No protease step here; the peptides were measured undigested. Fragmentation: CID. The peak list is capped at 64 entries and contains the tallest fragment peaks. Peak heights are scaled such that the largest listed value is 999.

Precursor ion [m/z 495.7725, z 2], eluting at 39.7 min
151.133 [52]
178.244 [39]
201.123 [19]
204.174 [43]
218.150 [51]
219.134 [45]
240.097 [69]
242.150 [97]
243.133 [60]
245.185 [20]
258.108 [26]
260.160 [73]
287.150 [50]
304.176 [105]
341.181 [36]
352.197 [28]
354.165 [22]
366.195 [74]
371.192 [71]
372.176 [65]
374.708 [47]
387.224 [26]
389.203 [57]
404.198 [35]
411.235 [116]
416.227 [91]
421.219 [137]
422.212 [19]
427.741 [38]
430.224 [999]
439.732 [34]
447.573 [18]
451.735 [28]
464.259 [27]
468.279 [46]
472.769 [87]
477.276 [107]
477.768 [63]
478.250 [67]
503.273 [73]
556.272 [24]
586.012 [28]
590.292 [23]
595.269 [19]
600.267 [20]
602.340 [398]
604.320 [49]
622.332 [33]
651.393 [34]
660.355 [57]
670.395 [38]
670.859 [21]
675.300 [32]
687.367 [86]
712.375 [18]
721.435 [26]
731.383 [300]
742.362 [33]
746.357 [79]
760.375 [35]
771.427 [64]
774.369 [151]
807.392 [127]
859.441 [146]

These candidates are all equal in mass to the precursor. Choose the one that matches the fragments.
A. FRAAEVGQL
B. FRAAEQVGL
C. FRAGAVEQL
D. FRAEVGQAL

C, i.e. FRAGAVEQL.

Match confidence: firm
Fragment assignments: 260.160: y2 | 389.203: y3 | 687.367: y7 | 304.176: b2 | 503.273: b5 | 602.340: b6 | 731.383: b7 | 366.195: b7²⁺ | 859.441: b8 | 430.224: b8²⁺ | 242.150: y2-H2O | 243.133: y2-NH3 | 371.192: y3-H2O | 372.176: y3-NH3 | 287.150: b2-NH3 | 421.219: b8-H2O²⁺ | 240.097: internal EQ-H2O | 258.108: internal EQ